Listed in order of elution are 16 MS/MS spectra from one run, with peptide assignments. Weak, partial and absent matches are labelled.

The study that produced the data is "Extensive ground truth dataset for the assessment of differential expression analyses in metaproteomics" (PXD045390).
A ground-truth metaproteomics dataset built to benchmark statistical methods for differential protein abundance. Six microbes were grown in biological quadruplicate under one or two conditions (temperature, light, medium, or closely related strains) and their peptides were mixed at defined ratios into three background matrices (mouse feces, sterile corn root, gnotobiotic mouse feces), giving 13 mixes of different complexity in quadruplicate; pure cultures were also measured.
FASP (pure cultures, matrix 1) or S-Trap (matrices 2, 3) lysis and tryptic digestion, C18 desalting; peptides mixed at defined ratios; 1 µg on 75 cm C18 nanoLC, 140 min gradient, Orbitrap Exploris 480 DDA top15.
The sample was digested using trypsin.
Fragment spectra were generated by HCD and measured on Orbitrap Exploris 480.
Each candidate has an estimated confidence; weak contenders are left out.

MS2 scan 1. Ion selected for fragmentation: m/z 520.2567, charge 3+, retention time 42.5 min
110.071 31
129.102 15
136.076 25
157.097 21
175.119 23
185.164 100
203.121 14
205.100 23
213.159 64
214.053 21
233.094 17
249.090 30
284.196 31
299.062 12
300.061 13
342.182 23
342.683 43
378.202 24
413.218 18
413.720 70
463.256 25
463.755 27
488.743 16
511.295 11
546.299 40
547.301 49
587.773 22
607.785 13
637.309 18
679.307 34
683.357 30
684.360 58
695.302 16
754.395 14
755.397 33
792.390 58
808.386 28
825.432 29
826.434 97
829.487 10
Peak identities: 175.12 y1; 587.77 y10(2+); 637.31 y11(2+)
Candidate: ADVVVADEREN(+0.98)GQR
Confidence: very weak, 25%
Lower-ranked matches: anything else - moderate, 75%
Precursor neutral mass: 1557.748 Da

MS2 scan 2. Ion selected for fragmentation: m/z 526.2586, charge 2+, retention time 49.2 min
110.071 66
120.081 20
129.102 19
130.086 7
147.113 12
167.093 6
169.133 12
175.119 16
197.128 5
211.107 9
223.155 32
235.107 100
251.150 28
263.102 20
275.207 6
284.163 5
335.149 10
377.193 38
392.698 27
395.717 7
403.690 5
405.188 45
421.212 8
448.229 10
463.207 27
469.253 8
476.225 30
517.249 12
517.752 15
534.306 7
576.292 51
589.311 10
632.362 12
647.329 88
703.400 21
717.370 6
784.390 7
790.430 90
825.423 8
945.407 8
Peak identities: 175.12 y1; 335.15 y2; 463.21 y3; 576.29 y4; 647.33 y5; 784.39 y6; 392.70 y6(2+); 421.21 y7(2+); 211.11 b2; 405.19 b4; 476.23 b5; 589.31 b6; 717.37 b7; 377.19 a4; 448.23 a5; 517.25 prec-H2O(2+); 110.07 immonium H; 517.75 prec-H2O(2+) M+1
Candidate: LN(-17.03)GHALQC(+57.02)R
Confidence: moderate, 75%
Lower-ranked matches: anything else - very weak, 25%
Precursor neutral mass: 1050.503 Da

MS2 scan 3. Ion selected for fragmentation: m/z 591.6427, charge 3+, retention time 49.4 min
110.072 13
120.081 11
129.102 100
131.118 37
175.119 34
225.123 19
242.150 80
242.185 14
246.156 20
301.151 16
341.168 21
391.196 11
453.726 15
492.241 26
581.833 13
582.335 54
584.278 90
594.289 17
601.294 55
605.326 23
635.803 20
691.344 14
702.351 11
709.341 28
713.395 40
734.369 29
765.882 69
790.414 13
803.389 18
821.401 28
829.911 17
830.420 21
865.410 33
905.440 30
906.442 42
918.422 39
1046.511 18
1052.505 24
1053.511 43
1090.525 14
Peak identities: 175.12 y1; 246.16 y2; 601.29 y5; 301.15 y5(2+); 803.39 y7; 918.42 y8; 1046.51 y9; 635.80 y11(2+); 709.34 y12(2+); 765.88 y13(2+); 829.91 y14(2+); 242.15 b2; 821.40 y14-NH3(2+); 225.12 b2-NH3; 110.07 immonium H; 120.08 immonium F
Candidate: IQIFSHKDTTPEEAR picked at isotope +1
Confidence: very strong, 99%
Lower-ranked matches: none close
Molecular formula: C77H122N22O26
Explained intensity: 40%
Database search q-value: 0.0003
Precursor neutral mass: 1771.906 Da (M+1 peak)

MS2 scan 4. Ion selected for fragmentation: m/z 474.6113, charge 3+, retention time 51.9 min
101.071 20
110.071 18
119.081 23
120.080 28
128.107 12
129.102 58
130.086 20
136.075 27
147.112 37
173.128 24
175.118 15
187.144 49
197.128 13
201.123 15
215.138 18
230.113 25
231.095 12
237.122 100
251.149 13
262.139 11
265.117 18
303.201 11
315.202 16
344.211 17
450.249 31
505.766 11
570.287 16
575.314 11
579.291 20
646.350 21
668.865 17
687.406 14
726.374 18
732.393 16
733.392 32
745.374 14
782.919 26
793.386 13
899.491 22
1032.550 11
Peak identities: 147.11 y1; 315.20 y3; 251.15 b2; 129.10 y1-H2O; 130.09 y1-NH3; 201.12 y2-NH3; 110.07 immonium H
Candidate: HLTVGKEIEVPAK picked at isotope +1
Confidence: weak, 50%
Lower-ranked matches: anything else - weak, 50%
Precursor neutral mass: 1420.812 Da (M+1 peak)

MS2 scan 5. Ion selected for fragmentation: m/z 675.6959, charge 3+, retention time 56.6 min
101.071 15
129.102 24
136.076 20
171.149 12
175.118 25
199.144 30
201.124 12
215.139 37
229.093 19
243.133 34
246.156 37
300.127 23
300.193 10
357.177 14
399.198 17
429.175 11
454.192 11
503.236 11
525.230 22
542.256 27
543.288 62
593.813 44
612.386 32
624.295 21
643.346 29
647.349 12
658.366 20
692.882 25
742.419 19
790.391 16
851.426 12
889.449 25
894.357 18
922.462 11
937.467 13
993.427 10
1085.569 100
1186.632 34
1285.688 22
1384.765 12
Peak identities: 175.12 y1; 246.16 y2; 647.35 y5; 889.45 y7; 1085.57 y9; 543.29 y9(2+); 593.81 y10(2+); 1285.69 y11; 643.35 y11(2+); 1384.77 y12; 692.88 y12(2+); 742.42 y13(2+); 243.13 b2; 357.18 b3; 542.26 b5; 454.19 b4-NH3; 525.23 b5-NH3; 624.30 b6-NH3; 215.14 a2; 171.15 VV-CO internal; 199.14 VV internal; 201.12 VT internal; 229.09 NN internal; 300.19 VVT internal; 399.20 NNAV internal; 429.18 ENNA internal; 101.07 immonium Q
Candidate: LENNAVVVTPVNQTK(+57.02)DAR
Confidence: moderate, 70%
Lower-ranked matches: LENNAVVVTPVNQTKD(+57.02)AR - very weak, 5%; anything else - very weak, 25%
Precursor neutral mass: 2024.066 Da

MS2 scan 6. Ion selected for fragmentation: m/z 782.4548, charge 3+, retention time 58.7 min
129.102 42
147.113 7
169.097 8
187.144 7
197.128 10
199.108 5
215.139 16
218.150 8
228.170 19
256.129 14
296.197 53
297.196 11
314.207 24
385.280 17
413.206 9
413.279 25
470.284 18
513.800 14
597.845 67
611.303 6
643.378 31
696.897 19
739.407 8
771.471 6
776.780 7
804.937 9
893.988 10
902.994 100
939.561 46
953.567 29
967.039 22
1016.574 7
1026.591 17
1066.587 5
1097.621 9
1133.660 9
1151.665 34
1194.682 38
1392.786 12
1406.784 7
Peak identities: 147.11 y1; 218.15 y2; 643.38 y6; 771.47 y7; 939.56 y9; 470.28 y9(2+); 1026.59 y10; 513.80 y10(2+); 1097.62 y11; 1194.68 y12; 597.85 y12(2+); 1392.79 y14; 696.90 y14(2+); 804.94 y16(2+); 902.99 y18(2+); 967.04 y19(2+); 1016.57 y20(2+); 215.14 b2; 314.21 b3; 413.28 b4; 953.57 b9; 1151.67 b11; 1406.78 b14; 129.10 y1-H2O; 893.99 y18-H2O(2+); 197.13 b2-H2O; 296.20 b3-H2O; 1133.66 b11-H2O; 187.14 a2; 385.28 a4; 776.78 prec-NH3(3+); 169.10 PA internal; 199.11 PT internal; 228.17 VK internal; 256.13 PAS internal; 611.30 PVSEPT internal
Candidate: LTVVKPVSEPTPASPAKPVTQAK
Confidence: very strong, 99%
Lower-ranked matches: none close
Molecular formula: C106H181N27O32
Explained intensity: 96%
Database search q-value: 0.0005
Precursor neutral mass: 2344.343 Da

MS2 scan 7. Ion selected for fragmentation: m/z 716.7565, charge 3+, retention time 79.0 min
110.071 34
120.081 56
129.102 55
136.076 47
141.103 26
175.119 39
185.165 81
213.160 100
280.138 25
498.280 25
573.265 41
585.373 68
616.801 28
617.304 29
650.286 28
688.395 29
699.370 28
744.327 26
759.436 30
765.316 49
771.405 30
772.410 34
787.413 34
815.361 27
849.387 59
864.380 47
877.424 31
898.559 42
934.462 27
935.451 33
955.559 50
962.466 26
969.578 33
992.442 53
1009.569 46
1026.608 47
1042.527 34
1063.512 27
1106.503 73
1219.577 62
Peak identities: 175.12 y1; 585.37 y5; 1026.61 y9; 1009.57 b11
Candidate: KPTVAAADLAAIAGQK(+57.02)PVITR
Confidence: very weak, 35%
Lower-ranked matches: anything else - moderate, 65%
Precursor neutral mass: 2147.248 Da

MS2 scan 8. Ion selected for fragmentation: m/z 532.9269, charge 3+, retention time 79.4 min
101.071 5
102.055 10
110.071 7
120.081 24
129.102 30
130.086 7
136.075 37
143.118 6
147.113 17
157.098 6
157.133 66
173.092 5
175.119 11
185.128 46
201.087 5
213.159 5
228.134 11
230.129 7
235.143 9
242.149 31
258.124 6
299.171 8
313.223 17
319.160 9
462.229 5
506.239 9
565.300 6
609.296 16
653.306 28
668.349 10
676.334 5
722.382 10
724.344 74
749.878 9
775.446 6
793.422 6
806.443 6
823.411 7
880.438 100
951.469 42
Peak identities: 147.11 y1; 775.45 y6; 129.10 y1-H2O; 130.09 y1-NH3; 102.06 a1; 120.08 immonium F
Candidate: EGEASFAEFDLPRK picked at isotope +1
Confidence: weak, 55%
Lower-ranked matches: GVAGMETAFIGQSGSGK - very weak, 5%; anything else - weak, 40%
Precursor neutral mass: 1595.759 Da (M+1 peak)

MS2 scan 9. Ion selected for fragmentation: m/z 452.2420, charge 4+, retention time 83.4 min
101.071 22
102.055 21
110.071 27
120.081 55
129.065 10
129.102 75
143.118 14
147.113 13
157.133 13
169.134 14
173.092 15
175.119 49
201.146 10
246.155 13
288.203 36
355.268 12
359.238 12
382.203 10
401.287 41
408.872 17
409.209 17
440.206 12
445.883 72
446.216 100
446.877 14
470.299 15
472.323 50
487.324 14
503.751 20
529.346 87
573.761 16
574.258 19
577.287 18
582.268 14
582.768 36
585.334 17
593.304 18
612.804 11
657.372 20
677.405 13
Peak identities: 175.12 y1; 288.20 y2; 401.29 y3; 201.15 y3(2+); 472.32 y4; 529.35 y5; 355.27 b3; 470.30 b4; 582.77 b11(2+); 503.75 y10-NH3(2+); 169.13 b3-H2O(2+); 573.76 b11-H2O(2+); 101.07 immonium Q; 574.26 b11-H2O(2+) M+1
Candidate: KLLDQGQAGDNIGALIR with an aluminium ion in place of three protons (+23.958 Da) (unlocalised)
Confidence: strong, 90%
Lower-ranked matches: none close
Precursor neutral mass: 1804.939 Da

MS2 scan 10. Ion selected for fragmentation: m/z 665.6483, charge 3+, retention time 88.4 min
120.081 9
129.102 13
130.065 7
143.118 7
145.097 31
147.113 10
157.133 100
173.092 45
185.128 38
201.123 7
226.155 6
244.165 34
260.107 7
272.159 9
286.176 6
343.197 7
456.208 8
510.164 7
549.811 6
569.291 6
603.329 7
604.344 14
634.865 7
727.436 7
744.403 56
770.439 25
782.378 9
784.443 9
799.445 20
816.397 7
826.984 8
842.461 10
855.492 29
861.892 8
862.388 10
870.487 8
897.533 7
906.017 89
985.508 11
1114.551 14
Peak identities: 147.11 y1; 603.33 y5; 799.45 y7; 870.49 y8; 985.51 y9; 1114.55 y10; 861.89 y15(2+); 173.09 b2; 272.16 b3; 129.10 y1-H2O; 201.12 y2-NH3; 145.10 a2; 244.17 a3; 510.16 C(+57.02)SFD internal; 120.08 immonium F; 862.39 y15(2+) M+1
Candidate: TAVC(+57.02)SFDVEDAPVHFTAK picked at isotope +1
Confidence: strong, 90%
Lower-ranked matches: none close
Molecular formula: C88H132N22O29S
Explained intensity: 34%
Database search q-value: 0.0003
Precursor neutral mass: 1993.923 Da (M+1 peak)

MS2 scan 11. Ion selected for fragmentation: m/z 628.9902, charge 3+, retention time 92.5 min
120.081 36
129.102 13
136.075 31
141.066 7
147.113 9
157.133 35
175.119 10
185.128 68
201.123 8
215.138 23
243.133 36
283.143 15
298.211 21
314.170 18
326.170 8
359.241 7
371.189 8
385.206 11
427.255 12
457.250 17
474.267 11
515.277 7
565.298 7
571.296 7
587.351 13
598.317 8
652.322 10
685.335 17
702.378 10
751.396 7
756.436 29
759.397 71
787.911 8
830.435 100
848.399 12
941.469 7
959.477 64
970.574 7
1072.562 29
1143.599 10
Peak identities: 175.12 y1; 457.25 y4; 571.30 y5; 685.34 y6; 848.40 y7; 243.13 b2; 371.19 b3; 598.32 b6; 215.14 a2; 326.17 PLD internal; 136.08 immonium Y
Candidate: IEQVGAPLDLYNNPANR picked at isotope +1
Confidence: very strong, 99%
Lower-ranked matches: none close
Molecular formula: C82H130N24O27
Explained intensity: 21%
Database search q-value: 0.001
Precursor neutral mass: 1883.949 Da (M+1 peak)

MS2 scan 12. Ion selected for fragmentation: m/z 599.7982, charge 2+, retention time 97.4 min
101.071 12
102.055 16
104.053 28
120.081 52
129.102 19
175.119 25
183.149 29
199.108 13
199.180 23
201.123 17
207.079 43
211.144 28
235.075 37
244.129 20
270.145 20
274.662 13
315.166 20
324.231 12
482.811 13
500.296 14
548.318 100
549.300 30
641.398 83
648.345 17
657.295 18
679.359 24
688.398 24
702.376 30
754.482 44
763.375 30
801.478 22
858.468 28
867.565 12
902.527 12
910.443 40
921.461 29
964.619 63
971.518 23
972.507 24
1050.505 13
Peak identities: 175.12 y1; 648.35 y6; 763.38 y7; 910.44 y8; 270.15 b3-H2O; 104.05 immonium M; 120.08 immonium F
Candidate: SSIFDVGVMSR picked at isotope +1
Confidence: moderate, 80%
Lower-ranked matches: anything else - very weak, 20%
Precursor neutral mass: 1197.582 Da (M+1 peak)

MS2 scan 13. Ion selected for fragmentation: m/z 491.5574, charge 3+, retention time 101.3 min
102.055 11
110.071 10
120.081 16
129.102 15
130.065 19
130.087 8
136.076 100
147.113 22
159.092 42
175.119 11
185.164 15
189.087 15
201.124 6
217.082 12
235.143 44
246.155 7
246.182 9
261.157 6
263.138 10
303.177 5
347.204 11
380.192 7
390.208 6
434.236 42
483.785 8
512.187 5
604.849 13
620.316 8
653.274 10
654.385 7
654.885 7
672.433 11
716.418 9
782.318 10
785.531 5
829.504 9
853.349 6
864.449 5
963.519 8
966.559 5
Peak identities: 175.12 y1; 246.16 y2; 347.20 y3; 434.24 y4; 620.32 y5; 217.08 b2; 653.27 b6; 782.32 b7; 853.35 b8; 189.09 a2; 102.06 immonium E; 159.09 immonium W
Candidate: SEADLIEAWSTAR with an aluminium ion in place of three protons (+23.958 Da) (unlocalised)
Confidence: strong, 90%
Lower-ranked matches: none close
Precursor neutral mass: 1471.650 Da

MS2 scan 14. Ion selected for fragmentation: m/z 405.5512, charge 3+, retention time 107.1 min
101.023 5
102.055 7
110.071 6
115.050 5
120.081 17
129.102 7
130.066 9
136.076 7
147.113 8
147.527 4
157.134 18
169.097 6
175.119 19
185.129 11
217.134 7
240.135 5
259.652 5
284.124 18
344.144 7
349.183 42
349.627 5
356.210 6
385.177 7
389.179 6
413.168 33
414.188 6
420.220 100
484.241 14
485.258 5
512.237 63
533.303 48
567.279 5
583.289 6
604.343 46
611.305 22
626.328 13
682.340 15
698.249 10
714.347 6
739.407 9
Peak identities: 175.12 y1; 349.18 y3; 420.22 y4; 533.30 y5; 604.34 y6; 169.10 b2; 284.12 b3; 413.17 b4; 512.24 b5; 611.31 b6; 682.34 b7; 484.24 a5; 157.13 AL-CO internal; 185.13 AL internal; 344.14 DEV internal; 102.06 immonium E
Candidate: PADEVVALASSR
Confidence: very strong, 99%
Lower-ranked matches: none close
Molecular formula: C51H87N15O19
Explained intensity: 74%
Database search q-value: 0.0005
Precursor neutral mass: 1213.632 Da

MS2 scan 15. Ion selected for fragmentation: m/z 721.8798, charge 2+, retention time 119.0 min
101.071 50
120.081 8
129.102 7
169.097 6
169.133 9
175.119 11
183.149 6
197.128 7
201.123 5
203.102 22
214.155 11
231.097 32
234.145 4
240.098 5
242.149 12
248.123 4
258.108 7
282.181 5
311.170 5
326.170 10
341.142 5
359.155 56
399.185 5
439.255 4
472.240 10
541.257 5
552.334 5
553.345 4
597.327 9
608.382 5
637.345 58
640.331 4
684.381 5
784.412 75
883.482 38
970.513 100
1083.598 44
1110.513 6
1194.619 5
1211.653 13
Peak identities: 175.12 y1; 637.35 y5; 784.41 y6; 883.48 y7; 970.51 y8; 1083.60 y9; 1211.65 y10; 231.10 b2; 359.16 b3; 472.24 b4; 1194.62 y10-NH3; 597.33 y10-H2O(2+); 341.14 b3-H2O; 541.26 b5-H2O; 640.33 b6-H2O; 203.10 a2; 169.10 PA internal; 201.12 LS internal; 214.16 QL-CO internal; 240.10 EQ-H2O internal; 242.15 QL internal; 258.11 EQ internal; 101.07 immonium Q; 120.08 immonium F
Candidate: TEQLSVFPAFFR picked at isotope +1
Confidence: very strong, 99%
Lower-ranked matches: none close
Molecular formula: C69H100N16O18
Explained intensity: 86%
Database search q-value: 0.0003
Precursor neutral mass: 1441.745 Da (M+1 peak)

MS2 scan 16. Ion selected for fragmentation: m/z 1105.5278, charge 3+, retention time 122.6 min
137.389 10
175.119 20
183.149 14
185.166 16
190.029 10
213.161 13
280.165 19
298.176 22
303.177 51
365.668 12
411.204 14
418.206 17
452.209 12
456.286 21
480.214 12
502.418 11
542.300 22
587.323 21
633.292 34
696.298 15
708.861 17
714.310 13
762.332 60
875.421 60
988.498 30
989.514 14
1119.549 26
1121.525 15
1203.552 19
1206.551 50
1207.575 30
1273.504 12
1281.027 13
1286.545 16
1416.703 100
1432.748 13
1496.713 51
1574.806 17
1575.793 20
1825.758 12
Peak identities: 175.12 y1; 303.18 y2; 418.21 y3; 633.29 y5; 762.33 y6; 875.42 y7; 988.50 y8; 1119.55 y9; 1416.70 y12; 708.86 y12(2+); 1574.81 y14; 213.16 b2; 456.29 b5; 587.32 b6; 185.17 a2; 280.17 PIS-H2O internal; 298.18 PIS internal; 542.30 PISML internal
Candidate: VLSGVMLDADGETM(+15.99)TTTGTPISMLIENTDQR picked at isotope +2
Confidence: moderate, 80%
Lower-ranked matches: VLSGVM(+15.99)LDADGETMTTTGTPISMLIENTDQR picked at isotope +2 - very weak, 10%
Precursor neutral mass: 3313.562 Da (M+2 peak)